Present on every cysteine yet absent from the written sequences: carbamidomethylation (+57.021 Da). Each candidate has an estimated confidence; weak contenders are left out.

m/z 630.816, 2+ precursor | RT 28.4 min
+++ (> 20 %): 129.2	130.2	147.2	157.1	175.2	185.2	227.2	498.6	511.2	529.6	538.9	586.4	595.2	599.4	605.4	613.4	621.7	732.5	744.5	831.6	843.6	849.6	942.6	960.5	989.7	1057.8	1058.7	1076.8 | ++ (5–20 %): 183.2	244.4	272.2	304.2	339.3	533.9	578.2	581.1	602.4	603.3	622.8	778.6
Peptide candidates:
- ALSEQHFEATK, 99%
Calculated monoisotopic mass: 1259.6146 Da; Matched intensity: 42%; Bond coverage: 6 of 10; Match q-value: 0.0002; From protein: Transcriptional regulator (DR_1423, Q9RUG3); Protein positions: 49-59; Precursor neutral mass: 1259.617 Da; Stretches of unproven order: A1-L2, E4-Q5, F7-E8, A9-T10
Identified fragments: 147.2 -> y1, 595.2 -> y5, 732.5 -> y6, 989.7 -> y8, 1076.8 -> y9, 538.9 -> y9²⁺, 185.2 -> b2, 272.2 -> b3, 942.6 -> b8, 129.2 -> y1-H2O, 586.4 -> y10-H2O²⁺, 157.1 -> a2, 244.4 -> a3, 621.7 -> parent-H2O²⁺

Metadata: Proteolysis: trypsin. Spectra were acquired by HCD fragmentation. Fragment masses are of low resolution, good to about 0.5 m/z.